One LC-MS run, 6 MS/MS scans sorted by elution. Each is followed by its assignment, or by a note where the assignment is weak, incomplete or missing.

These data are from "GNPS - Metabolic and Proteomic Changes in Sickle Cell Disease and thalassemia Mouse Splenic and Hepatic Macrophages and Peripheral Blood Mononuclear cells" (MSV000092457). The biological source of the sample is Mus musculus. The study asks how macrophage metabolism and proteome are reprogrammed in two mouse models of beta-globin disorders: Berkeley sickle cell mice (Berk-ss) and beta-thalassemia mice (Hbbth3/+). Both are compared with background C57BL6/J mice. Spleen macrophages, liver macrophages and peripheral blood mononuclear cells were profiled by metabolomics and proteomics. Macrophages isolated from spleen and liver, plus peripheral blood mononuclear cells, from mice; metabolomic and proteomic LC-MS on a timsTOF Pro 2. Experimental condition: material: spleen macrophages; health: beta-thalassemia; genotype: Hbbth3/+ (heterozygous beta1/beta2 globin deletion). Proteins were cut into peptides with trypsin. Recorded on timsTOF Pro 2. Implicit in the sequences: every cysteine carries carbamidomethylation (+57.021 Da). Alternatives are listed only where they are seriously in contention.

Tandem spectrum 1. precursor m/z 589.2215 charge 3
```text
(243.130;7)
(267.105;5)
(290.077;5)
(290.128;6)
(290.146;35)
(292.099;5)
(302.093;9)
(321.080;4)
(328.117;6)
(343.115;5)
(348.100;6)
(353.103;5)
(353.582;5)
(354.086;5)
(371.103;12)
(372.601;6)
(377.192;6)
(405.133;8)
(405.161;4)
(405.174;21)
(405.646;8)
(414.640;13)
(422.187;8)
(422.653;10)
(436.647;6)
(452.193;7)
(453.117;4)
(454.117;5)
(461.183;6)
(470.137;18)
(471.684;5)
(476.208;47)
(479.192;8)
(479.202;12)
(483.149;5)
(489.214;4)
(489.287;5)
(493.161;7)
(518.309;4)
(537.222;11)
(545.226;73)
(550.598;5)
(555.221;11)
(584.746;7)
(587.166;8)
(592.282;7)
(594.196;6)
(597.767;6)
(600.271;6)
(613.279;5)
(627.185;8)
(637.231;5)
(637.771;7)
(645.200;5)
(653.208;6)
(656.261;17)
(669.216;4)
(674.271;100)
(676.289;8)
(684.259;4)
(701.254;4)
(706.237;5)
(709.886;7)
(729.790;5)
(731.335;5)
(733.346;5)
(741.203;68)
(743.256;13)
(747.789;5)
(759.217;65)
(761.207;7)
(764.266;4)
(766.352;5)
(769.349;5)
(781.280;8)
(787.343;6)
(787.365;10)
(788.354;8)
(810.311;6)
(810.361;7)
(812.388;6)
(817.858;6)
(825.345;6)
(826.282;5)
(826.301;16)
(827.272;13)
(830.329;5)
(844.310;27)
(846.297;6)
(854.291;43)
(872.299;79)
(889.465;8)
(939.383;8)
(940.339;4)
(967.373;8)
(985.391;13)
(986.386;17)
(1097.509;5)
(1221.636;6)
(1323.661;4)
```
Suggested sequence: FSTKDMDNDNCMCK
Reliability: 0.60
Lower-ranked matches: -
What each peak is: 290.15 b5 2+ | 405.13 y6-H2O 2+ | 461.18 b8-H2O 2+ | 594.20 y9 2+ | 825.35 b7 | 827.27 y6 | 939.38 b8

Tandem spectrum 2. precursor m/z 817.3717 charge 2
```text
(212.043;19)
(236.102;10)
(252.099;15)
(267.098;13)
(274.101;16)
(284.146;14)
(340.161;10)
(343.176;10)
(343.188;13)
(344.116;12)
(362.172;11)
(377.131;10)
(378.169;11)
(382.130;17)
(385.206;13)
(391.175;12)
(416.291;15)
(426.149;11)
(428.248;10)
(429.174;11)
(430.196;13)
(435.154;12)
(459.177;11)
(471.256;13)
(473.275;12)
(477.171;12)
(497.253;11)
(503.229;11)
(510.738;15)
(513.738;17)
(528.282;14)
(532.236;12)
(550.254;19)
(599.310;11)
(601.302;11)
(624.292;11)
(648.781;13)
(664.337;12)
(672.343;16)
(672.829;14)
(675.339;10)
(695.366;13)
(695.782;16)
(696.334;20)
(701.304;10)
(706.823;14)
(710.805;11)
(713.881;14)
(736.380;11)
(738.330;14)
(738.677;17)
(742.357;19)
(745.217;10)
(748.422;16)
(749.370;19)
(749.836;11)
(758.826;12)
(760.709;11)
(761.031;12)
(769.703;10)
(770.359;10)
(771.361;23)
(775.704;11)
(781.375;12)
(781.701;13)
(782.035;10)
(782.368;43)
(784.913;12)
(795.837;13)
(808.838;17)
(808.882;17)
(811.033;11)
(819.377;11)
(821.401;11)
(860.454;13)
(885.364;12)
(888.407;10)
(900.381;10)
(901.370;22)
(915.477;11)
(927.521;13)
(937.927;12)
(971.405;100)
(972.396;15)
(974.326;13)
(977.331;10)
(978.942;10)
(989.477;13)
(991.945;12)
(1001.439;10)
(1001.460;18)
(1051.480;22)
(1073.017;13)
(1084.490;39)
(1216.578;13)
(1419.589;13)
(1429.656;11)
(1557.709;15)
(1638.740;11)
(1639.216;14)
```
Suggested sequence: TLSTM(ox)IASDTSGDYR
Reliability: 0.90
Lower-ranked matches: -
PTMs: oxidation on M5
Precursor mass error: -0.8 ppm
Protein match: Annexin A7 (Anxa7, Q07076)
Taxon: Mus musculus
What each peak is: 385.21 b4-H2O | 532.24 b5-H2O | 550.25 b5 | 701.30 y13-H2O 2+ | 821.40 b8 | 900.38 y8 | 971.41 y9 | 1084.49 y10 | 1419.59 y13

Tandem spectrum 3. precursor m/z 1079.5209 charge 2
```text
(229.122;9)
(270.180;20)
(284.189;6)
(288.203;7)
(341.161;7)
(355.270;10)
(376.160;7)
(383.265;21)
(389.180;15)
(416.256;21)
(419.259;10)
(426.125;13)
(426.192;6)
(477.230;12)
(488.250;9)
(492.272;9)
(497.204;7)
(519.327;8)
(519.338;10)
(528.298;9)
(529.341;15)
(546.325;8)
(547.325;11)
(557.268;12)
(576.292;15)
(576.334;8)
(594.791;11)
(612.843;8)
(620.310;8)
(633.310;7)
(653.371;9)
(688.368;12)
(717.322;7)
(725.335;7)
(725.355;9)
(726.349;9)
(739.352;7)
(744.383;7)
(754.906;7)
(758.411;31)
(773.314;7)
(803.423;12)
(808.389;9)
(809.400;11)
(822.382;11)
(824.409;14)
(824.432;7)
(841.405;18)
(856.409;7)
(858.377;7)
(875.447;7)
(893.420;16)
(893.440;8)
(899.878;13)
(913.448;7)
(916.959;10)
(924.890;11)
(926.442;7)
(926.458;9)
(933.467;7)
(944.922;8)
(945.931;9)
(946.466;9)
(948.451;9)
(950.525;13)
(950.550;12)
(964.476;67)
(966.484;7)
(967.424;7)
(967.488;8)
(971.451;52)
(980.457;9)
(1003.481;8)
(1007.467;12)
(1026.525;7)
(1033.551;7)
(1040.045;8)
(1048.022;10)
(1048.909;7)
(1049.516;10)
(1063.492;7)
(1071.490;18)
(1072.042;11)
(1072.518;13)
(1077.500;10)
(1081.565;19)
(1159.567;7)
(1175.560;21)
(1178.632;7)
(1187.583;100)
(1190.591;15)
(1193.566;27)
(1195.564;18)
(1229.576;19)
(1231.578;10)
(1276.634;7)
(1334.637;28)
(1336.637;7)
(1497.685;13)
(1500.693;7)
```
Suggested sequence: VVALYDYM(ox)PM(ox)NANDLQLR
Reliability: 0.99
Lower-ranked matches: -
PTMs: oxidation on M8 and oxidation on M10
Precursor mass error: +1.8 ppm
Protein match: Tyrosine-protein kinase BTK (Btk, P35991)
Taxon: Mus musculus
What each peak is: 270.18 b3 | 288.20 y2 | 355.27 a4 | 383.27 b4 | 416.26 y3 | 529.34 y4 | 546.33 b5 | 758.41 y6 | 824.41 b7 | 926.46 y8-NH3 | 944.92 y15 2+ | 948.45 y16-CH4SO 2+ | 971.45 b8 | 980.46 y16 2+ | 1026.53 y9-CH4SO | 1072.52 y9-H2O | 1187.58 y10 | 1334.64 y11 | 1497.69 y12

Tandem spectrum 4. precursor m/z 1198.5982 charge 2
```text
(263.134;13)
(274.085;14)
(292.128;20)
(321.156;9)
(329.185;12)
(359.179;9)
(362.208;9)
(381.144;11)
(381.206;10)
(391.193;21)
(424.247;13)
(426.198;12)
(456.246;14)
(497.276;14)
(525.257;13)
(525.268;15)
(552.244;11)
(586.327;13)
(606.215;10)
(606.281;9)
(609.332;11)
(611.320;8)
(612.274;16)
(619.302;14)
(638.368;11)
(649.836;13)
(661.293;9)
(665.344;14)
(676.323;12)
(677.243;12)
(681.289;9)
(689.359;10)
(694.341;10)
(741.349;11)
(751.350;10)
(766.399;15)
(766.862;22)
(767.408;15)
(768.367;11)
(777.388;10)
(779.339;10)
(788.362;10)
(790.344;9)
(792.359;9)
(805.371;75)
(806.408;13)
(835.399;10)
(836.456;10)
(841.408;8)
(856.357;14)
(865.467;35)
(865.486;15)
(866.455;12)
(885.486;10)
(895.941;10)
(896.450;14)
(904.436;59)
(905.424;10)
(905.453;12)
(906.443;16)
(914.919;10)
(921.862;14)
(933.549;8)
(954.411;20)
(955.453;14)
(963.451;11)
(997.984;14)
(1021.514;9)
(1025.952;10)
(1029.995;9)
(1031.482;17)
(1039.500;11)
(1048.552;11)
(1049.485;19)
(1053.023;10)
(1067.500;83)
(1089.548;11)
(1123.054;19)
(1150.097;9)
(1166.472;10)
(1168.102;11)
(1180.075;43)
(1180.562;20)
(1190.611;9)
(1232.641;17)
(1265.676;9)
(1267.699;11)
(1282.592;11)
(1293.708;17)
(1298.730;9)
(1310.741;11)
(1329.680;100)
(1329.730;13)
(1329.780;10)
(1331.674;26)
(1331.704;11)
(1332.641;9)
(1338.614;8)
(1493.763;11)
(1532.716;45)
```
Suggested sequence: YQVLDGEVYPPSVEQASVLM(ox)R
Reliability: 0.90
Lower-ranked matches: -
PTMs: oxidation on M20
Precursor mass error: +3.7 ppm
Protein match: Prostaglandin G/H synthase 1 (Ptgs1, P22437)
Taxon: Mus musculus
What each peak is: 292.13 b2 | 391.19 b3 | 456.25 internal QVLD | 619.30 b5 | 665.34 y12 2+ | 676.32 b6 | 805.37 b7 | 904.44 b8 | 1039.50 a9 | 1048.55 y9 | 1049.49 b9-H2O | 1053.02 y19 2+ | 1067.50 b9 | 1232.64 y11 | 1265.68 y12-CH4SO | 1329.68 y12

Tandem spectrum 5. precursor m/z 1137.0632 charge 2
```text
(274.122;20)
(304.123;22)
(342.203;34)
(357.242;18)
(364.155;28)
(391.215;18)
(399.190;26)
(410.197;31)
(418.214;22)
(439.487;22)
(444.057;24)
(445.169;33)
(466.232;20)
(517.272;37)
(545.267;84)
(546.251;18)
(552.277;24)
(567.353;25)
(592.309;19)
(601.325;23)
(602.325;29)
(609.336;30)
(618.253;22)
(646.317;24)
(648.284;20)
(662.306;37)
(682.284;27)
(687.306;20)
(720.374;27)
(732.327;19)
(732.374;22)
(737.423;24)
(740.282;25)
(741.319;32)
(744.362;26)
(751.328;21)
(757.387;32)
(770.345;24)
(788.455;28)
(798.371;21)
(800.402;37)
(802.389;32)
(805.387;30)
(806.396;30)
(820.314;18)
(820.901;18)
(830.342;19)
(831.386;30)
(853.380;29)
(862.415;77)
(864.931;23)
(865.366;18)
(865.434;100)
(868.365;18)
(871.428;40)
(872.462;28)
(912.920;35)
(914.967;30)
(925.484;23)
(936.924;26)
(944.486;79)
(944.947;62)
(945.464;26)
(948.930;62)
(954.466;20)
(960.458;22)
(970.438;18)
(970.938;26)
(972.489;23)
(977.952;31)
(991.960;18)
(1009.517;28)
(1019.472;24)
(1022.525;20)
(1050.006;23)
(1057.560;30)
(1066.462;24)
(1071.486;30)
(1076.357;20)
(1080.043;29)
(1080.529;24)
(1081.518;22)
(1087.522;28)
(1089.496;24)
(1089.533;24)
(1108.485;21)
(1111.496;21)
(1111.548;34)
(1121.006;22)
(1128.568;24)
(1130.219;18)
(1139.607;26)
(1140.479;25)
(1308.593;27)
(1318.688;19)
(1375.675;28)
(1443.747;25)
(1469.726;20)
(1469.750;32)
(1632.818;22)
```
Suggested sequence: ITGLCPYGPQEILVADEQNR
Reliability: 0.99
Lower-ranked matches: -
PTMs: only the fixed ones
Precursor mass error: -1.7 ppm
Protein match: E3 ubiquitin-protein ligase TRIM56 (Trim56, Q80VI1)
Taxon: Mus musculus
What each peak is: 545.27 b5 | 732.33 y6 | 805.39 b7 | 806.40 b7 M+1 | 831.39 y7 | 862.42 b8 | 864.93 y15 2+ | 944.49 y8 | 944.95 y16 2+ | 1057.56 y9 | 1080.53 y19 2+ | 1087.52 b10 | 1128.57 p-NH3 2+

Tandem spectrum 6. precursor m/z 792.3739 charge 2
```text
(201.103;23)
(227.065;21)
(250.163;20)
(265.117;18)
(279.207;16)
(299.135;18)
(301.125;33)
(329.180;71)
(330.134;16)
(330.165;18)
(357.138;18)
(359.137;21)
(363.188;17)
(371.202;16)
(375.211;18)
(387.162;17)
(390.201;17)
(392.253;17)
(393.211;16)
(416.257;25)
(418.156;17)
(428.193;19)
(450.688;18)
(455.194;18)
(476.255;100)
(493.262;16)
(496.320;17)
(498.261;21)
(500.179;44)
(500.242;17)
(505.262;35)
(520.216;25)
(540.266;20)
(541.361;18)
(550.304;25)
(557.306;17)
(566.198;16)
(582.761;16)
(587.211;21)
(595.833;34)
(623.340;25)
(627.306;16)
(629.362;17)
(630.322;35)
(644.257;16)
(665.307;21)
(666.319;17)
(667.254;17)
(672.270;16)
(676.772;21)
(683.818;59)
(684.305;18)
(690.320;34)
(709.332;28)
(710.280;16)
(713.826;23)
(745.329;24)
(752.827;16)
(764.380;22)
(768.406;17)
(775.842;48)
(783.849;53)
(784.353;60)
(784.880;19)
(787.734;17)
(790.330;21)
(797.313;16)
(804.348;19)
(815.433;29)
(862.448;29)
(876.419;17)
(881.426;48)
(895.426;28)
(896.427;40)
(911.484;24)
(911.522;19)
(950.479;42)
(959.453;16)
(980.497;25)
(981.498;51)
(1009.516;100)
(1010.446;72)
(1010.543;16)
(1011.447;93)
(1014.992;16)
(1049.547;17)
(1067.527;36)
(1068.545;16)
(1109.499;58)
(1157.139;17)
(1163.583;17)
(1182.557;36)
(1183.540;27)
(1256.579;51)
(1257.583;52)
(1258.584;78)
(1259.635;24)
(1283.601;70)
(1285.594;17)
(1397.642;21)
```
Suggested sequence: WNTDSVEEFLSEK
Reliability: 0.90
Lower-ranked matches: -
PTMs: none
Precursor mass error: +11.4 ppm
Protein match: Selenoprotein F (Selenof, Q9ERR7)
Taxon: Mus musculus
What each peak is: 363.19 y3 | 500.18 b4-NH3 | 587.21 b5-NH3 | 623.34 y5 | 690.32 y12-H2O 2+ | 783.85 p-NH3 2+ | 784.35 p-NH3 2+ M+1 | 881.43 y7 | 980.50 y8 | 1067.53 y9 | 1182.56 y10 | 1283.60 y11 | 1397.64 y12
Likely interfering peptide: SIQFVDWCPTGFK (2+, m/z 792.87): 329.18 b3 | 709.33 y6 | 1010.45 y8 | 1256.58 y10